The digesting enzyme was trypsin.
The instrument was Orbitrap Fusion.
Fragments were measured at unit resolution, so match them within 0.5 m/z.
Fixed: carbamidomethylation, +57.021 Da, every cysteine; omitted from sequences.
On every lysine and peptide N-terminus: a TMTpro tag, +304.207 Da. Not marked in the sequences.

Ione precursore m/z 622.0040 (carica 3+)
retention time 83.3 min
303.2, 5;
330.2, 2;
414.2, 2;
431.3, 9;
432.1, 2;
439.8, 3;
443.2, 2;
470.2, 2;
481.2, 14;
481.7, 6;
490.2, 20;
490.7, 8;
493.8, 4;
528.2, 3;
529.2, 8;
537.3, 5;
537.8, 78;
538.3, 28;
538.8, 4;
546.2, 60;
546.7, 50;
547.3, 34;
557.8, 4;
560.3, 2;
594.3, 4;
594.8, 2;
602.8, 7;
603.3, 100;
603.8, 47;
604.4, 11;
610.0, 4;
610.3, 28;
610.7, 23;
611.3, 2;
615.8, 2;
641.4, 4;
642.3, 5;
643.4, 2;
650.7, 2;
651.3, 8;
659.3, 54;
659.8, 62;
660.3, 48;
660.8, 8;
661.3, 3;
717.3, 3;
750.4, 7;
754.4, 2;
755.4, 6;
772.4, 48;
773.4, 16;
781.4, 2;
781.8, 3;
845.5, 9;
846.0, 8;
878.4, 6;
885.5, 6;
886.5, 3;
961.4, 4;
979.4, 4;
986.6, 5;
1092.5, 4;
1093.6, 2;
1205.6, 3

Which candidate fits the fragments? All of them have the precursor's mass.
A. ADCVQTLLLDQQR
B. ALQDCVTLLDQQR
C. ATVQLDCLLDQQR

A

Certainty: 99%
Fragment ions:
ion	m/z
b8 2+	603.3
b7-H2O 2+	537.8
b9 2+	659.8
y4	546.2
y5	659.3
b7 2+	546.7
y6	772.4
b6 2+	490.2
y6 isotope	773.4
b6-H2O 2+	481.2
y3	431.3
b12 2+	845.5
y4-NH3	529.2
b3	651.3
b4	750.4
y6-NH3	755.4
y7	885.5
b5	878.4
y5-NH3	642.3
y2	303.2
y8	986.6
y9 2+	557.8
b7	1092.5
b6	979.4
y5-H2O	641.4
b8-H2O 2+	594.3
y8 2+	493.8
y4-H2O	528.2
y7 isotope	886.5
b8	1205.6
b10 2+	717.3
b11 2+	781.4
y3 isotope	432.1
b7 isotope	1093.6
y5-NH3 isotope	643.4